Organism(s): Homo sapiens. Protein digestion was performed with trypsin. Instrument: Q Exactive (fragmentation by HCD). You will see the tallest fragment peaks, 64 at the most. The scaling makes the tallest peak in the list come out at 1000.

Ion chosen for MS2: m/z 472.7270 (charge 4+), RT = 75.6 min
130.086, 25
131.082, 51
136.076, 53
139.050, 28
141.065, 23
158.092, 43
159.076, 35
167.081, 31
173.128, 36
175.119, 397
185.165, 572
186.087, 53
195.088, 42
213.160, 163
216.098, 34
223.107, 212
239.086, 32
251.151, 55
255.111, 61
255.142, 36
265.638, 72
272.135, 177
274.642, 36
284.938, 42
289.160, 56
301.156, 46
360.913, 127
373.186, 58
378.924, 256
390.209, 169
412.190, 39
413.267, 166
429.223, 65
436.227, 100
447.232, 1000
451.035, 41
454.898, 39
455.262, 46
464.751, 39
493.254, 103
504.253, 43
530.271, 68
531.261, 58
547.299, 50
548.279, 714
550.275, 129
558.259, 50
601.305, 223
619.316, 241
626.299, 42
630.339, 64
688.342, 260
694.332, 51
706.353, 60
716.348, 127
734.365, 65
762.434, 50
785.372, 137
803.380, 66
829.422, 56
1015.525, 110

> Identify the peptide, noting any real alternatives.
#1 VLGQLHGGPSSC(mmts)SATGTNR - very high

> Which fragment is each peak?
131.082 int SA-CO | 141.065 int SA-H2O | 158.092 y(1)-NH3 | 159.076 int SA | 175.119 y(1) | 185.165 a(2) | 186.087 int GQ | 195.088 int HG | 213.160 b(2) | 216.098 int TN | 251.151 int LH | 265.638 y(5)-H2O++ | 272.135 y(2)-NH3 | 274.642 y(5)++ | 289.160 y(2) | 301.156 y(6)-H2O++ | 373.186 y(3)-NH3 | 390.209 y(3) | 429.223 y(4)-H2O | 447.232 y(4) | 464.751 b(10)-H2O++ | 530.271 y(5)-H2O | 548.279 y(5) | 601.305 y(6)-H2O | 619.316 y(6) | 688.342 y(7)-H2O | 706.353 y(7) | 1015.525 b(11)-H2O

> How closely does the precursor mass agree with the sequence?
Calculation gives m/z 472.7255, hence an error of +3.3 ppm.

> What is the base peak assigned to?
Identity of m/z 447.232: y(4) - the last 4 residues (GTNR), charge 1+.

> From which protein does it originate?
Protease 1 (P15636, Achromobacter lyticus), residues 410 to 428.

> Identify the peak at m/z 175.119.
m/z 175.119 is labelled y(1), which refers to the last residue (R), charge 1+.